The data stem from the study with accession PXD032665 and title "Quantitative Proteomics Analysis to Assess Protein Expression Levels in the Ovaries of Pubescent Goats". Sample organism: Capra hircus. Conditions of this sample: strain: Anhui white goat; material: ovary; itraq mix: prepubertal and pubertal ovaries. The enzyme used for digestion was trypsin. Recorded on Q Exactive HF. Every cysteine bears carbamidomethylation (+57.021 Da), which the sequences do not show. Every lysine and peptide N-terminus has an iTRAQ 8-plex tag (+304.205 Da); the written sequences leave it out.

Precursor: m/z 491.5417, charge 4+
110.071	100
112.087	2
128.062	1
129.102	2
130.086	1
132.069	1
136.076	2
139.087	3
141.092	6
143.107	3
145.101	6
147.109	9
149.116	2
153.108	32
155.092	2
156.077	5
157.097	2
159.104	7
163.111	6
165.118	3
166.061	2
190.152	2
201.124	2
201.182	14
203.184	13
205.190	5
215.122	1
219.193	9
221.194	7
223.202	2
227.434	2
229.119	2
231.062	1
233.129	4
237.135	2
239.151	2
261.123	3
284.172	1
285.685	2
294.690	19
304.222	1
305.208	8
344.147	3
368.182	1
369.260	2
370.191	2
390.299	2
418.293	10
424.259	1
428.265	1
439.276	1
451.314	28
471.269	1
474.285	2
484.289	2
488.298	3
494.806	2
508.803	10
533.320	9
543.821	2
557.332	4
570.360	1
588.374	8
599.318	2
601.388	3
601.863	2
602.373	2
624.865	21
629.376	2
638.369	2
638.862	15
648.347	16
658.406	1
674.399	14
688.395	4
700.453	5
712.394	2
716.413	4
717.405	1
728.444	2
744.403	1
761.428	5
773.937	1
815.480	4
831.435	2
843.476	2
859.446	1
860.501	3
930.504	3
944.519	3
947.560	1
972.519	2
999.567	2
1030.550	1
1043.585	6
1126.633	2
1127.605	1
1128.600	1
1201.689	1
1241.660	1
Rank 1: LDDLVRPYVHK [firm, 99%]
Modified residues: only the fixed ones; Monoisotopic mass: 1962.1512 Da; Mass error: -6.9 ppm; Cleavages seen: 10 of 10; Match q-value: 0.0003; Neutral mass: 1962.138 Da; Residues whose order the peaks leave open: none
Ion assignments: 110.071: immonium H, 112.087: immonium R-NH3, 136.076: immonium Y, 201.124: int DL-CO, 229.119: int DL, 231.062: int DD, 233.129: int PY-CO, 237.135: int VH, 261.123: int PY, 284.172: y4³⁺, 294.690: y2²⁺, 369.260: int LVR, 390.299: a1, 418.293: b1, 439.276: y8³⁺, 451.314: y1, 474.285: y5²⁺, 484.289: int DLVR, 508.803: b6²⁺, 533.320: b2, 543.821: y6-NH3²⁺, 557.332: b7²⁺, 570.360: y2-H2O, 588.374: y2, 601.863: y7²⁺, 638.862: b8²⁺, 648.347: b3, 658.406: y8²⁺, 688.395: b9²⁺, 761.428: b4, 860.501: b5, 947.560: y5, 999.567: b6-NH3